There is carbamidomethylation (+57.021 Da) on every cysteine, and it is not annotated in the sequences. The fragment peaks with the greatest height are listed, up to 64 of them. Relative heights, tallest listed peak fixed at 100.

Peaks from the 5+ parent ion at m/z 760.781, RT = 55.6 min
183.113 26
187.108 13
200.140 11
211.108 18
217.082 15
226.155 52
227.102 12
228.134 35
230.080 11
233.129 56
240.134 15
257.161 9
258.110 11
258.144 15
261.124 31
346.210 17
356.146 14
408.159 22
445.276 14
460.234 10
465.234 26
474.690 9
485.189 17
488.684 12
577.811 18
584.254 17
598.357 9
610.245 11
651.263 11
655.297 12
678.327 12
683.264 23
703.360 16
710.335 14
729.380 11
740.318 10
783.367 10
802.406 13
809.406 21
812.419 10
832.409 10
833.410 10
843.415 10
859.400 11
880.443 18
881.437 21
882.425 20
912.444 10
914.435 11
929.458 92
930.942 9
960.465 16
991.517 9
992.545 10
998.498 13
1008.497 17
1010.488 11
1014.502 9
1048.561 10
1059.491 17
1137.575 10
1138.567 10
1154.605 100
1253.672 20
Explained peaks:
346.210: y3
445.276: y4
703.360: y6
832.409: y7
929.458: y8
465.234: y8 2+
1154.605: y10
577.811: y10 2+
1253.672: y11
812.419: y14 2+
991.517: y17 2+
228.134: b2
257.161: y2-H2O
258.144: y2-NH3
912.444: y8-NH3
1137.575: y10-NH3
211.108: b2-NH3
200.140: a2
356.146: internal PEE
408.159: internal PYM[Oxidation]
485.189: internal PEEE
584.254: internal PEEEV
655.297: internal PEEEVA
710.335: internal PKPEEE
833.410: y7 M+1
Candidate: INPYM[Oxidation]SSPCHIEM[Oxidation]ILTEKEQIVPKPEEEVAQK [probable]
Monoisotopic mass: 3798.8518 Da
Explained intensity: 47%
Cleavages seen: 10 of 31
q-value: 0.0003
Protein match: Large ribosomal subunit protein uL22 (RPL17, P18621)
Organism: Homo sapiens
Residues whose order the peaks leave open: I1-N2, P3-L15, T16-K18, E19-I21, P23-K24, A30-K32

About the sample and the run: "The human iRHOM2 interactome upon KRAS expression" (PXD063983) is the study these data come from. The sample was taken from Homo sapiens. Protease used: trypsin. MS instrument: Q Exactive | fragmentation: HCD.